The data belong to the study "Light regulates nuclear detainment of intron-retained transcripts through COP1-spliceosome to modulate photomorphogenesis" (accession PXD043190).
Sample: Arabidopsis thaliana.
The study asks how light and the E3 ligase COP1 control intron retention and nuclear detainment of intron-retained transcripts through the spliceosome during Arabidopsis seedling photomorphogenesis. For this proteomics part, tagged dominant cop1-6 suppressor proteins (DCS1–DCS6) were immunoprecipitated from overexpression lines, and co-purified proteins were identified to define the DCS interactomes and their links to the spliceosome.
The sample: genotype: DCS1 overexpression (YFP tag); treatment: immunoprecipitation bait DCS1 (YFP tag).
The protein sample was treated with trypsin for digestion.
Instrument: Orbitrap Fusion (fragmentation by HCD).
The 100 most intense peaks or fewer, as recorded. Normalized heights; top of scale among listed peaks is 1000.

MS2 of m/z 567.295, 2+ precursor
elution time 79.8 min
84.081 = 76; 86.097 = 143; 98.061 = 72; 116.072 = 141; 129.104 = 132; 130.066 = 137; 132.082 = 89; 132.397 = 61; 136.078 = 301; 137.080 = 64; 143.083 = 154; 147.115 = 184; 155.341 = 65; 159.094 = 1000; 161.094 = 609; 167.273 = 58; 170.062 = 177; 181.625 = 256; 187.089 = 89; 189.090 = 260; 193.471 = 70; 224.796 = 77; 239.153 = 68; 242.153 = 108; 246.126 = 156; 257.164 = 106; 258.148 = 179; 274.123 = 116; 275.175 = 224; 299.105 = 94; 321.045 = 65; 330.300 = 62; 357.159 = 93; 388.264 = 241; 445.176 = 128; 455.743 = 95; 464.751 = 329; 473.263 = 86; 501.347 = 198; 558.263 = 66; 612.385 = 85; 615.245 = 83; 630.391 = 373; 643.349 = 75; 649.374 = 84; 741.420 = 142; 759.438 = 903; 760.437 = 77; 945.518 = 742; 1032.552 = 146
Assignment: TSWEEILQK
Probability: 99%
Elemental formula: C51H80N12O17
Monoisotopic mass: 1132.5764 Da
Intensity explained: 75%
Bond coverage: 8 of 8
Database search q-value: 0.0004
Measured neutral mass: 1132.575 Da
Order taken from the database: none
Assignments:
84.081 → imm. K-NH3
86.097 → imm. L/I
129.104 → y1-H2O
147.115 → y1
159.094 → imm. W
161.094 → a2
189.090 → b2
242.153 → internal-LQ
246.126 → internal-SW-CO
257.164 → y2-H2O
258.148 → y2-NH3
274.123 → internal-SW
275.175 → y2
357.159 → b3-H2O
388.264 → y3
445.176 → internal-WEE
464.751 → y7-NH3 2+
473.263 → y7 2+
501.347 → y4
558.263 → internal-WEEI
612.385 → y5-H2O
615.245 → b5-H2O
630.391 → y5
741.420 → y6-H2O
759.438 → y6
760.437 → y6 isotope
945.518 → y7
1032.552 → y8